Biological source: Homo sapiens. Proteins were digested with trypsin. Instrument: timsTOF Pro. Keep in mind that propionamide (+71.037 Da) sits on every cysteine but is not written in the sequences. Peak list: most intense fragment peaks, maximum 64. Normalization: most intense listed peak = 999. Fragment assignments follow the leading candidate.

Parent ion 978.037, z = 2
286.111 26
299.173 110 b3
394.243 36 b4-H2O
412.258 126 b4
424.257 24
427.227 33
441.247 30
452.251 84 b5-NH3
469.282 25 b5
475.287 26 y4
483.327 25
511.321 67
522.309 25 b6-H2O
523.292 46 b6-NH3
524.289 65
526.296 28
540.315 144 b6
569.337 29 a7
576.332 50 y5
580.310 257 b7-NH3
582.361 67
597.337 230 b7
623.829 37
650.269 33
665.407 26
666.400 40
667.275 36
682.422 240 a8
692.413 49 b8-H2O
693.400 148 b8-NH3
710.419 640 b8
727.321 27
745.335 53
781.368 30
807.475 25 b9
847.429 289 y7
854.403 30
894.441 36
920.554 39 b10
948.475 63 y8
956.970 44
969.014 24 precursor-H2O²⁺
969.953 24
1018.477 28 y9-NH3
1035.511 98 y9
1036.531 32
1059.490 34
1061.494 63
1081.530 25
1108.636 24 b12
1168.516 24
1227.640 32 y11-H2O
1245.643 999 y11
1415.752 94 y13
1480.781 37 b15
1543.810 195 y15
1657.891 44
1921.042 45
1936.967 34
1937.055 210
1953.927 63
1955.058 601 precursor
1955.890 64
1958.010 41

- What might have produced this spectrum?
  QAVLGAGLPISTPCTTINK
Est. probability: 99%
Competing matches: none in contention

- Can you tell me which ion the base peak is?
  That's y11 at m/z 1245.643, in other words the last 11 residues (PISTPCTTINK), charge 1+.

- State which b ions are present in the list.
  b3, b4, b5, b6, b7, b8, b9, b10, b12 and b15.

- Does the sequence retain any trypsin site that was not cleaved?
  None were missed.